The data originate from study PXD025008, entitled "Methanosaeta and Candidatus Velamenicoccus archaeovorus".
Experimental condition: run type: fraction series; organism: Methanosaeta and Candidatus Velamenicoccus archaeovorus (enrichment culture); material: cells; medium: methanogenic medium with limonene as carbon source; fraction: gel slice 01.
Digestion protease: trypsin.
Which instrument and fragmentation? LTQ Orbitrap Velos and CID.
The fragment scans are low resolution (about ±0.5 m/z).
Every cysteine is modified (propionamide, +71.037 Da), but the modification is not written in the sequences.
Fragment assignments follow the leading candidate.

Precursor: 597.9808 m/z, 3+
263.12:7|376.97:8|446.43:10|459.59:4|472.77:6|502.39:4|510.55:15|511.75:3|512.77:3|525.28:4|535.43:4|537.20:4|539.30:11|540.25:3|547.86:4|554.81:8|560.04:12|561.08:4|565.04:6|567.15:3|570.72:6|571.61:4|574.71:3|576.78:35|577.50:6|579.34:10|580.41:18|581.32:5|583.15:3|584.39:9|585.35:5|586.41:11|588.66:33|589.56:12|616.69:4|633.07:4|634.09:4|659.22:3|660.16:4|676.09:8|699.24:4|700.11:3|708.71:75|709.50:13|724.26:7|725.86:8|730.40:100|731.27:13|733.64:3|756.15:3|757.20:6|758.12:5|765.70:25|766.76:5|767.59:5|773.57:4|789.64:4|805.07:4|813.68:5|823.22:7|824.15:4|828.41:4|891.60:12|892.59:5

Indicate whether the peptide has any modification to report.
Yes (oxidation on M1).

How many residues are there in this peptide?
Peptide length = 15 residues.

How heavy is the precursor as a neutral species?
Mass (neutral) 1790.921 Da, computed as (m/z − 1.00728) × 3.

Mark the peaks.
263.12 (b2), 376.97 (b3), 446.43 (y7^2+), 502.39 (y4), 510.55 (y8^2+), 560.04 (y9^2+), 708.71 (y12^2+), 765.70 (y13^2+), 891.60 (y7), 892.59 (y7 isotope)

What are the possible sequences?
M(+15.99)DNPSIVKPYELITR, probability 99%

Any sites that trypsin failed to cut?
None were missed.

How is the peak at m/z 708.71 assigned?
m/z 708.71 is y12^2+: the last 12 residues (PSIVKPYELITR), charge 2+.

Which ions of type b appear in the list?
b2 and b3.